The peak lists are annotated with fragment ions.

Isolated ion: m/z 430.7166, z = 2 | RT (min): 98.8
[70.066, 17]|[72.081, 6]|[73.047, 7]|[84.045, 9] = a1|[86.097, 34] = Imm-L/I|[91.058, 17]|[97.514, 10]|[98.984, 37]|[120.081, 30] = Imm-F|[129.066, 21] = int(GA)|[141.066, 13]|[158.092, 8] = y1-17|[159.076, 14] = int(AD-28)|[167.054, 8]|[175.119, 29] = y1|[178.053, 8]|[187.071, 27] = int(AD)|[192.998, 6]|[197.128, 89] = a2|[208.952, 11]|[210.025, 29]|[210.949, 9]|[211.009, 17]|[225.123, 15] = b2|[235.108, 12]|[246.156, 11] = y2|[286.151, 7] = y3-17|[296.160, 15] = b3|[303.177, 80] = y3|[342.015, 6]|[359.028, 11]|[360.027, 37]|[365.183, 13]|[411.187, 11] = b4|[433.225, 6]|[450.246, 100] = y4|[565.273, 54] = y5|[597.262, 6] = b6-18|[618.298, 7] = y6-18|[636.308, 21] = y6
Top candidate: (-17.03)-QIADFGAR (high, 99%)
Mods: cyclisation to pyroglutamate on the N-terminus
Monoisotopic mass: 859.4188 Da
Error: -0.2 ppm
Share of listed intensity explained: 68%
Backbone bonds with an ion: 6 of 7
Observed mass: 859.419 Da
Order taken from the database: Q1-I2

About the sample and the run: Species listed for the study: Leishmania tarentolae and Trypanosoma cruzi cruzi. The proteins were cleaved with trypsin. Acquired on Q Exactive.